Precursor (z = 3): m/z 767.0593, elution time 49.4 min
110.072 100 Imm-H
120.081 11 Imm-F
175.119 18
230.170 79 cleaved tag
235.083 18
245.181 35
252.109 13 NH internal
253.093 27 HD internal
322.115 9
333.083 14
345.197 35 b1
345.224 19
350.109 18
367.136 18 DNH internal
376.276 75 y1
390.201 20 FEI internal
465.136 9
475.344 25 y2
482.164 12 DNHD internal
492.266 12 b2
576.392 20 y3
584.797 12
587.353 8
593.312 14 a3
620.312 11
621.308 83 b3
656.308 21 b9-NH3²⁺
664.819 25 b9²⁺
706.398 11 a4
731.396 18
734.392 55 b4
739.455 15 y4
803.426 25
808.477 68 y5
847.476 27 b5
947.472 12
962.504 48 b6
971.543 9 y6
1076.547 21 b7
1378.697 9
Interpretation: (tmt)-DFEIIDNHDYS(-h2o)YTVK(tmt)
Estimated probability: 90%
Other candidates: n/a
PTMs: a TMT 6/10/11-plex tag on the N-terminus, dehydration on S11 and a TMT 6/10/11-plex tag on K15 | Molecular formula: C100[13C]8H157N21[15N]2O32 | Monoisotopic mass: 2298.1574 Da | Explained intensity: 78% | Cleavages seen: 13 of 14 | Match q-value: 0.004 | Protein match: Filamin-C (Flnc, Q8VHX6) | Measured neutral mass: 2298.156 Da | Stretches of unproven order: H8-D9

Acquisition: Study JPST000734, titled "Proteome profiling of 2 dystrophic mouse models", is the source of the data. The sample was obtained from Mus musculus. Sample details: strain: C57BL/6 background; material: tibialis anterior muscle; health: mixed: healthy and Duchenne muscular dystrophy models; time: 80 weeks of age; multiplexed genotypes: wild type, mdx, mdx52 (3 mice each); fraction: IEF fraction 25. Proteins were digested with trypsin. Precursors were fragmented using HCD; instrument: Q Exactive.